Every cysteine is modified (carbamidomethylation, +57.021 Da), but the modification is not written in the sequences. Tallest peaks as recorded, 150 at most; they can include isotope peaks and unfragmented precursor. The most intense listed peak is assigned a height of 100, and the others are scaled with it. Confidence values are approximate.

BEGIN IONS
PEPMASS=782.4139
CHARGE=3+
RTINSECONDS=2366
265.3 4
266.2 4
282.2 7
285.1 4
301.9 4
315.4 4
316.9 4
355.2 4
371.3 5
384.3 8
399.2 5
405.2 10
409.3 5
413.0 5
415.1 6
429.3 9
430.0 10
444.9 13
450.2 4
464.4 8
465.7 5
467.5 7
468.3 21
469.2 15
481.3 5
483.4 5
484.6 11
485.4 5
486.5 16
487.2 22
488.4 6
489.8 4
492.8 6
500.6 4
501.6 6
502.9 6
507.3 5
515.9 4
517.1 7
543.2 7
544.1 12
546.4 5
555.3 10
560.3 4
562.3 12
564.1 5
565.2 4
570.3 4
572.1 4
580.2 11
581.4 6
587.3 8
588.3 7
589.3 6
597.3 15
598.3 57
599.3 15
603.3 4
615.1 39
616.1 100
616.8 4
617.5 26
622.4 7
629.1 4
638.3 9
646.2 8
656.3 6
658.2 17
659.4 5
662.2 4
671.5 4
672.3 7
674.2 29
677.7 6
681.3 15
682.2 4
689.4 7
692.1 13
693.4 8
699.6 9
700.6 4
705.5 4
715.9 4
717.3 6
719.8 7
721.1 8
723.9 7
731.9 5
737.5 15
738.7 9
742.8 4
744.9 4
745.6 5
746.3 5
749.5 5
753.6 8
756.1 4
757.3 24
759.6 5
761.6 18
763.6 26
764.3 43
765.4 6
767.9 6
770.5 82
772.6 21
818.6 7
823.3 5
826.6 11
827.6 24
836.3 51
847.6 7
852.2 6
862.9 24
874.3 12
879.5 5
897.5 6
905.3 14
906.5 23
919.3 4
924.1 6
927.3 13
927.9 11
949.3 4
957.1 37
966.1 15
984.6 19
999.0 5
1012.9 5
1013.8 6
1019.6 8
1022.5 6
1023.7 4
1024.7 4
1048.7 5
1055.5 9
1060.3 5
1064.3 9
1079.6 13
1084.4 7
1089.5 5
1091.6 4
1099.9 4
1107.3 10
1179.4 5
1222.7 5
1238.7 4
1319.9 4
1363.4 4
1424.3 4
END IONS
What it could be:
#1 VAMITSATPGCGGGTGPITTALLAK [high, 90%]
Mass error: +2.9 ppm | Matched intensity: 29% | Bond coverage: 9 of 24 | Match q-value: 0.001 | Residues the ladder does not order: V1-I4, T5-S6, T8-P9, G10-C11, G12-T15, P17-I18, T20-K25
Peak labels: 415.1 is b4, 464.4 is y9++, 598.3 is y6-H2O, 599.3 is y6-H2O iso1, 603.3 is b6, 616.1 is y6, 674.2 is b7, 681.3 is b15++, 717.3 is y7, 737.5 is y16++, 757.3 is b8-H2O, 836.3 is y18++, 862.9 is y19-H2O++, 927.3 is y9, 957.1 is y21-H2O++, 966.1 is y21++, 984.6 is y10, 1055.5 is b23-H2O++, 1089.5 is b11

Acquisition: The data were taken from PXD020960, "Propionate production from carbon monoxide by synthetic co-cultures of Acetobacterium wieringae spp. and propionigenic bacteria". The study covers Acetobacterium wieringae and Anaerotignum neopropionicum DSM 3847. Cell pellets lysed in SDS buffer with sonication; 60 µg protein run shortly on SDS-PAGE, lane cut into four slices, reduced, alkylated, in-gel trypsin digested, C18 cleanup; nanoLC C18 reversed phase, LTQ-Orbitrap XL positive mode, data-dependent CID MS/MS, label-free quantitation. Conditions of this sample: strain: Acetobacterium wieringae strain JM + Anaerotignum neopropionicum DSM 3847; material: cell pellet; treatment: carbon monoxide with 20 mM acetate; medium: basal medium with 1 mM formate, 0.1 g/L yeast extract, 20 mM acetate, CO/N2/CO2 (50:30:20) headspace; time: day 15; extract: SDS lysate, in-gel trypsin digest; fraction: gel slice 3. Digestion: trypsin. Fragment ions were generated by CID. Expect fragment mass errors of up to 0.5 m/z.